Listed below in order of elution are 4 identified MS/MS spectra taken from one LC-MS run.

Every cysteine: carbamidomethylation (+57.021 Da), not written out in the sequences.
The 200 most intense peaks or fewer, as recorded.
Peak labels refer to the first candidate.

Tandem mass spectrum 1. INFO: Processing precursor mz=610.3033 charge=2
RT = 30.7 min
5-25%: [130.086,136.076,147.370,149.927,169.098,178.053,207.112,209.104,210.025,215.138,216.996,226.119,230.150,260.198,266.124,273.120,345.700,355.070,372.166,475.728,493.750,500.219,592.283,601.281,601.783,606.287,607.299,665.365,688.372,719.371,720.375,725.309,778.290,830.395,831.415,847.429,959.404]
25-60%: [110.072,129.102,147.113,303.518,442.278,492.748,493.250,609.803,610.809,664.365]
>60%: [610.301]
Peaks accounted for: {"147.113": "y1", "260.198": "y2", "606.287": "y5", "719.371": "y6", "847.429": "y7", "492.748": "y8++", "372.166": "b3", "500.219": "b4", "959.404": "b8", "129.102": "y1-H2O", "130.086": "y1-NH3", "830.395": "y7-NH3", "207.112": "a2", "601.281": "precursor-NH3++", "209.104": "internal AH", "266.124": "internal HQ", "110.072": "imm(H)", "136.076": "imm(Y)", "493.250": "y8++ M+1", "493.750": "y8++ M+2", "601.783": "precursor-NH3++ M+1", "720.375": "y6 M+1"}
Top hit: YAHQLGCEIK with an M+1 precursor 0.99

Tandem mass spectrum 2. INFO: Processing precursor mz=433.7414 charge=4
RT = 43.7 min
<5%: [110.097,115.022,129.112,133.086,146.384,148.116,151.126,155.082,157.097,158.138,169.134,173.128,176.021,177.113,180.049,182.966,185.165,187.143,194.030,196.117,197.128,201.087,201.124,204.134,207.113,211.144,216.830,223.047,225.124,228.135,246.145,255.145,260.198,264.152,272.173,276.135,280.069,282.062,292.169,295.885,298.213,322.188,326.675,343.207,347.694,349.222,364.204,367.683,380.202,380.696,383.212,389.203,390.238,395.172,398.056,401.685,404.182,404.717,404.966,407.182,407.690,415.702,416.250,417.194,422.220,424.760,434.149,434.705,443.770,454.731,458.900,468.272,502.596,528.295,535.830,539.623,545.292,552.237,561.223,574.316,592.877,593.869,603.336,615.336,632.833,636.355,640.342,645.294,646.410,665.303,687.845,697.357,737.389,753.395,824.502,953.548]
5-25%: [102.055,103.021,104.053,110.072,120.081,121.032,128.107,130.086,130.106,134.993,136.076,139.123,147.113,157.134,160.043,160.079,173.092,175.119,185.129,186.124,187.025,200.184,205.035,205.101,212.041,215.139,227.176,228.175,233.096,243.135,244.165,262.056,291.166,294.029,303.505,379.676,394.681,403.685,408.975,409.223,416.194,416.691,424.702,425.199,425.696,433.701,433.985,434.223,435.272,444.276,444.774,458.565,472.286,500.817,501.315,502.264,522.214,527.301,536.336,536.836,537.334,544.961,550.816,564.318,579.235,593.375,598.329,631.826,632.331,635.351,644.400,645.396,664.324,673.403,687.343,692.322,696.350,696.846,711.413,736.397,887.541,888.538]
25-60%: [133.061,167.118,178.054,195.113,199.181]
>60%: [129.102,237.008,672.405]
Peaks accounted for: {"147.113": "y1", "204.134": "y2", "291.166": "y3", "390.238": "y4", "527.301": "y5", "264.152": "y5++", "598.329": "y6", "711.413": "y7", "824.502": "y8", "953.548": "y9", "364.204": "y10+++", "574.316": "y11++", "383.212": "y11+++", "631.826": "y12++", "696.350": "y13++", "502.264": "y14+++", "544.961": "y15+++", "408.975": "y15++++", "228.175": "b2", "454.731": "b8++", "603.336": "b11++", "129.102": "y1-H2O", "130.086": "y1-NH3", "186.124": "y2-H2O", "255.145": "y5-H2O++", "347.694": "y7-NH3++", "468.272": "y9-H2O++", "687.343": "y13-H2O++", "211.144": "b2-NH3", "102.055": "imm(E)", "110.072": "imm(H)", "130.106": "y1-H2O M+1", "148.116": "y1 M+1", "292.169": "y3 M+1", "409.223": "y15++++ M+1", "502.596": "y14+++ M+1", "545.292": "y15+++ M+1", "632.331": "y12++ M+1", "632.833": "y12++ M+2", "687.845": "y13-H2O++ M+1", "696.846": "y13++ M+1"}
Top hit: VKLEN(deam)GHEILAHVSGK 0.90

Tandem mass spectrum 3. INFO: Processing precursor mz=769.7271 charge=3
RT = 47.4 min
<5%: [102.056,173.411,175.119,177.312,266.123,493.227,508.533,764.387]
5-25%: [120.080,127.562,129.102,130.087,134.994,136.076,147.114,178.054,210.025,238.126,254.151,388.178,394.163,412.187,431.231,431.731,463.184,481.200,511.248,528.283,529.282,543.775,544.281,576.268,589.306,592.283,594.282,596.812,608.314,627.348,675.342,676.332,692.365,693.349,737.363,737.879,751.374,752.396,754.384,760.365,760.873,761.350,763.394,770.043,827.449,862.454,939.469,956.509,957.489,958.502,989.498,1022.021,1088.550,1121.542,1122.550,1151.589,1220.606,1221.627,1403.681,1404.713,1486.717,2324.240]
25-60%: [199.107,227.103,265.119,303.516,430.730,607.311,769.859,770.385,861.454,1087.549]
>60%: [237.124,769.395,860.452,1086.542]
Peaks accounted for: {"147.114": "y1", "607.311": "y5", "763.394": "y7", "860.452": "y8", "430.730": "y8++", "989.498": "y9", "1086.542": "y10", "543.775": "y10++", "265.119": "b2", "394.163": "b3", "481.200": "b4", "594.282": "b5", "693.349": "b6", "1121.542": "b10", "1220.606": "b11", "129.102": "y1-H2O", "130.087": "y1-NH3", "493.227": "y4-NH3", "589.306": "y5-H2O", "463.184": "b4-H2O", "576.268": "b5-H2O", "675.342": "b6-H2O", "237.124": "a2", "769.395": "precursor+++", "199.107": "internal PE-CO", "227.103": "internal PE", "254.151": "internal PGV", "102.056": "imm(E)", "120.080": "imm(F)", "136.076": "imm(Y)", "238.126": "a2 M+1", "266.123": "b2 M+1", "431.231": "y8++ M+1", "431.731": "y8++ M+2", "544.281": "y10++ M+1", "608.314": "y5 M+1", "861.454": "y8 M+1", "862.454": "y8 M+2", "1087.549": "y10 M+1", "1088.550": "y10 M+2", "1122.550": "b10 M+1"}
Top hit: TYESIVKGENVPEPGVPESFK with an M+1 precursor 0.98

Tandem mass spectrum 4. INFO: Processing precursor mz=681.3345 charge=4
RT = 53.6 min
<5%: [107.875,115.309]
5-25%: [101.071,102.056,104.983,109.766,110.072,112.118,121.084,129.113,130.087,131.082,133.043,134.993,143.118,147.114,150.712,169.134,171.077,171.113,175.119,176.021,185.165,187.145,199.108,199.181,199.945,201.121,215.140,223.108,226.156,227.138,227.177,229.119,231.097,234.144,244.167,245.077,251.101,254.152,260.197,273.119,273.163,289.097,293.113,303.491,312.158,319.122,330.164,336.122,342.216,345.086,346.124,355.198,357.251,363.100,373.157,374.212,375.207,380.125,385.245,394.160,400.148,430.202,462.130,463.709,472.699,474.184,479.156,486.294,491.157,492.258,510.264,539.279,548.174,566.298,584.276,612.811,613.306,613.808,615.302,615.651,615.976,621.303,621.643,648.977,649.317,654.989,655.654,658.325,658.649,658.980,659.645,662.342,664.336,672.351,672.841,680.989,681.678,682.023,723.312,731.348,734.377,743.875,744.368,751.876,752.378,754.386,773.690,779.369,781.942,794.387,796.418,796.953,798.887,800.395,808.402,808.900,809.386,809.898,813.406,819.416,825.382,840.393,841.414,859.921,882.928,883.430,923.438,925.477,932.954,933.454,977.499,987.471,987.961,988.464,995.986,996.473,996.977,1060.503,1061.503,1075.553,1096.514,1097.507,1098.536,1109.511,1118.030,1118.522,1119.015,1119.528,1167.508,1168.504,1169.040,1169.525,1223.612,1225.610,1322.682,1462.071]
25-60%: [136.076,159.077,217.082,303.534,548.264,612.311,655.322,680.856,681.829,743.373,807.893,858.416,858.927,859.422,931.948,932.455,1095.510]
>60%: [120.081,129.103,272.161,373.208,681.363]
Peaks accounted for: {"373.208": "y3", "510.264": "y4", "754.386": "y6", "1095.510": "y9", "548.264": "y9++", "1223.612": "y10", "612.311": "y10++", "1322.682": "y11", "743.373": "y12++", "807.893": "y13++", "931.948": "y15++", "995.986": "y16++", "664.336": "y16+++", "1060.503": "y17++", "1118.030": "y18++", "779.369": "y19+++", "159.077": "b2", "272.161": "b3", "385.245": "b4", "486.294": "b5", "858.416": "b8", "813.406": "b14++", "355.198": "y3-H2O", "492.258": "y4-H2O", "734.377": "y12-H2O++", "798.887": "y13-H2O++", "923.438": "y15-NH3++", "1109.511": "y18-NH3++", "254.152": "b3-H2O", "840.393": "b8-H2O", "987.471": "b9-H2O", "131.082": "a2", "244.167": "a3", "357.251": "a4", "143.118": "internal GL-CO", "171.113": "internal GL", "187.145": "internal LT-CO", "199.181": "internal LL-CO", "215.140": "internal LT", "217.082": "internal TD", "226.156": "internal KP", "227.177": "internal LL", "231.097": "internal TE", "245.077": "internal DE", "293.113": "internal EY", "312.158": "internal LTD-H2O", "330.164": "internal LTD", "346.124": "internal TDE", "394.160": "internal TEY", "474.184": "internal TDEQ", "723.312": "internal PEDMIH", "101.071": "imm(Q)", "102.056": "imm(E)", "110.072": "imm(H)", "120.081": "imm(F)", "136.076": "imm(Y)", "121.084": "imm(F) M+1", "273.163": "b3 M+1", "374.212": "y3 M+1", "612.811": "y10++ M+1", "743.875": "y12++ M+1", "808.402": "y13++ M+1", "808.900": "y13++ M+2", "859.422": "b8 M+1", "932.455": "y15++ M+1", "932.954": "y15++ M+2", "933.454": "y15++ M+3", "1096.514": "y9 M+1"}
Top hit: TGLLTDEQFTEYVKPEDMIHPKE with an M+2 precursor 0.85 or TGLLTDEQ(deam)FTEYVKPEDMIHPKE with an M+1 precursor 0.15

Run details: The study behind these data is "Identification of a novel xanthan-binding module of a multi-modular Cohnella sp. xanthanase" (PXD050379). The sample originates from Cohnella sp. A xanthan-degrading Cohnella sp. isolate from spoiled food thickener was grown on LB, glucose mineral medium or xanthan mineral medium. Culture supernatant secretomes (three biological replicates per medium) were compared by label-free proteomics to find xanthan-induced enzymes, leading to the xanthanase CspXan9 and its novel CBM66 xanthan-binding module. Sample conditions: strain: 56 VKM B-36720; genome: JAZDQE000000000; material: culture supernatant (secretome); extract: in-gel tryptic digest. The digestion used trypsin. Spectra were recorded on Q Exactive HF using HCD fragmentation.